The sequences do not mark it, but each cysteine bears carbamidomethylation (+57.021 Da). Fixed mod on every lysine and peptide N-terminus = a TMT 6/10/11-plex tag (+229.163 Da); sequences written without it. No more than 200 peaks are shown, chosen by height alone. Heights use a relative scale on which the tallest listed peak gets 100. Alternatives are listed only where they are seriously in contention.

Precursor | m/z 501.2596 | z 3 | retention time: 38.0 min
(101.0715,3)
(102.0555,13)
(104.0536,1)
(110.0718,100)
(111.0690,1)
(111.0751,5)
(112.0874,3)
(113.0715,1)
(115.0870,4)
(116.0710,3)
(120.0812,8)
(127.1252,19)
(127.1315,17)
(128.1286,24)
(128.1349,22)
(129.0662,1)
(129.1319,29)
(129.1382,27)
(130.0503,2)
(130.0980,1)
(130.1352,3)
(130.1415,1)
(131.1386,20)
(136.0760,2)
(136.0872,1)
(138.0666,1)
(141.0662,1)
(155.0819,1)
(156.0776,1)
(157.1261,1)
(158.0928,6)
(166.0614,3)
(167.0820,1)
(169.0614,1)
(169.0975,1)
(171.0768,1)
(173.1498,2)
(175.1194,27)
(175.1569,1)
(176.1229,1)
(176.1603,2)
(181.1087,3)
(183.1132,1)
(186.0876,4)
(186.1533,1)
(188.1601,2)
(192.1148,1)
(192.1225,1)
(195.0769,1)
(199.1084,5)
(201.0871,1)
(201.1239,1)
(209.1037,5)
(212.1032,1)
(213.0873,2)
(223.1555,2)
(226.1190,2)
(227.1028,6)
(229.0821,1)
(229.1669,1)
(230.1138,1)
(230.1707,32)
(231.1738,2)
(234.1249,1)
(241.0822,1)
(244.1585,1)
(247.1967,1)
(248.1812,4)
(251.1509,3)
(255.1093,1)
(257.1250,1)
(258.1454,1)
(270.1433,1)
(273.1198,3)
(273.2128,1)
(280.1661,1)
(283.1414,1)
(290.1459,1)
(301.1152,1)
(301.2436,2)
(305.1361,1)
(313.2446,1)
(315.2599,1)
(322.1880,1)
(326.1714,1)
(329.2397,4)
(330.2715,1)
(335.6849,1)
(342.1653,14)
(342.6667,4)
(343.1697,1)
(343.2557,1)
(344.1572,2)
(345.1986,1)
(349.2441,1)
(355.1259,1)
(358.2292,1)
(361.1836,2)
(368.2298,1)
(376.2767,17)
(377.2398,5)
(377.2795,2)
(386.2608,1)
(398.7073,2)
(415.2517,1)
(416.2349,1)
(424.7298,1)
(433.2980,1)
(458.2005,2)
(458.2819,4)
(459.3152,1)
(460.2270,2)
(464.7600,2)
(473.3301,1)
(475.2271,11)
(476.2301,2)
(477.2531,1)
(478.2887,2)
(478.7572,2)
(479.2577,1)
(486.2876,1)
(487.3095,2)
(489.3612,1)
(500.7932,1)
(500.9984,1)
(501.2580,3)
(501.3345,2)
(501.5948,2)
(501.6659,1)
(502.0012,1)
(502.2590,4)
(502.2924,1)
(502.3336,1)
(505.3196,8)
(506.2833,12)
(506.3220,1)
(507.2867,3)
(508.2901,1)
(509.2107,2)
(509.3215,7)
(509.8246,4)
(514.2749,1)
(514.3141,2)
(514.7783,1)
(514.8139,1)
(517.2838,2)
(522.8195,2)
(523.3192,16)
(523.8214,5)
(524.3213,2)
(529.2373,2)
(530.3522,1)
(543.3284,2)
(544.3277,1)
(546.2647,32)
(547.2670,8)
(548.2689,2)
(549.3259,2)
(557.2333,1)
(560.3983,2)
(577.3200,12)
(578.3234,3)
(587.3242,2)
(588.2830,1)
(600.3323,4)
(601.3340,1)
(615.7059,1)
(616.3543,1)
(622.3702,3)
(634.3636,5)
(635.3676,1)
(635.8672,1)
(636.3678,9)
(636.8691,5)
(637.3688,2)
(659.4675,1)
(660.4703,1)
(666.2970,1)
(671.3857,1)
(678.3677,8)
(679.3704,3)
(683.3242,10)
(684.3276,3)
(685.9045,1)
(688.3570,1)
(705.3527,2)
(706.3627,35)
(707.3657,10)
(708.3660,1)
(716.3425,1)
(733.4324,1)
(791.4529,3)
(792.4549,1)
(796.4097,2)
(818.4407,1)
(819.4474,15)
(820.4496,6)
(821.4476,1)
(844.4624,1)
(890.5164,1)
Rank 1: FEAELHANADR
Reliability: very strong
Modified residues: only the fixed ones
Chemical formula: C62[13C]4H101N18[15N]O21
Bonds covered: 10 of 10
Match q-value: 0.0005
Measured neutral mass: 1500.757 Da
Peak identities: 102.0555 is E immonium, 110.0718 is H immonium, 111.0751 is H immonium iso1, 112.0874 is R-NH3 immonium, 120.0812 is F immonium, 127.1252 is reporter ion, 127.1315 is reporter ion, 128.1286 is reporter ion, 128.1349 is reporter ion, 129.1319 is reporter ion, 129.1382 is reporter ion, 130.1352 is reporter ion, 130.1415 is reporter ion, 131.1386 is reporter ion, 158.0928 is y1-NH3, 175.1194 is y1, 176.1229 is y1 iso1, 181.1087 is internal HA-CO, 186.0876 is internal AN, 201.0871 is internal EA, 209.1037 is internal HA, 223.1555 is internal LH-CO, 230.1707 is intact tag, 231.1738 is intact tag iso1, 251.1509 is internal LH, 257.1250 is internal ANA, 273.1198 is y2-NH3, 290.1459 is y2, 301.1152 is internal NAD, 322.1880 is internal LHA, 342.1653 is y6++, 342.6667 is y6++ iso1, 343.1697 is y6++ iso2, 344.1572 is y3-NH3, 349.2441 is a1, 361.1836 is y3, 377.2398 is b1, 398.7073 is y7++, 458.2005 is y4-NH3, 475.2271 is y4, 476.2301 is y4 iso1, 478.2887 is a2, 478.7572 is b6++, 479.2577 is b6++ iso1, 501.2580 is precursor+++, 501.5948 is precursor+++ iso1, 506.2833 is b2, 507.2867 is b2 iso1, 508.2901 is b2 iso2, 514.2749 is b7++, 514.7783 is b7++ iso1, 529.2373 is y5-NH3, 546.2647 is y5, 547.2670 is y5 iso1, 548.2689 is y5 iso2, 549.3259 is a3, 577.3200 is b3, 578.3234 is b3 iso1, 666.2970 is y6-NH3, 678.3677 is a4, 679.3704 is a4 iso1, 683.3242 is y6, 684.3276 is y6 iso1, 688.3570 is b4-H2O, 706.3627 is b4, 707.3657 is b4 iso1, 708.3660 is b4 iso2, 791.4529 is a5, 792.4549 is a5 iso1, 796.4097 is y7, 819.4474 is b5, 820.4496 is b5 iso1, 821.4476 is b5 iso2

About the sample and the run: Derived from Oreochromis niloticus niloticus. Sample details: fraction: 5. Enzyme: trypsin. Fragmentation was carried out by HCD, with Q Exactive as the instrument.